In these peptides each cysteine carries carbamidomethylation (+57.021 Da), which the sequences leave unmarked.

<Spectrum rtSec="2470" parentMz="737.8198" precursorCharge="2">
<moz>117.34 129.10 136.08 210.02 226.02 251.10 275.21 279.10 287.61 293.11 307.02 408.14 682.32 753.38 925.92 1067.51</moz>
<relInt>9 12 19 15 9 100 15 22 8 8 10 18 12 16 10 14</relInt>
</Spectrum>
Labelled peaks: 275.21: y2, 753.38: y6, 279.10: b2, 408.14: b3, 129.10: y1-H2O, 251.10: a2, 136.08: immonium Y
Ranked matches: {"DYEANEAEYDKK": "90%"}
Precursor error: -0.6 ppm | Explained intensity: 68% | Backbone bonds with an ion: 4 of 11 | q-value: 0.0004

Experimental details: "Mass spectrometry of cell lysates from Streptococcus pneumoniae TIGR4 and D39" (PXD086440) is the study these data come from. The study covers Streptococcus pneumoniae TIGR4 and Streptococcus pneumoniae D39. Protein cleavage by trypsin. Acquisition instrument: Q Exactive HF.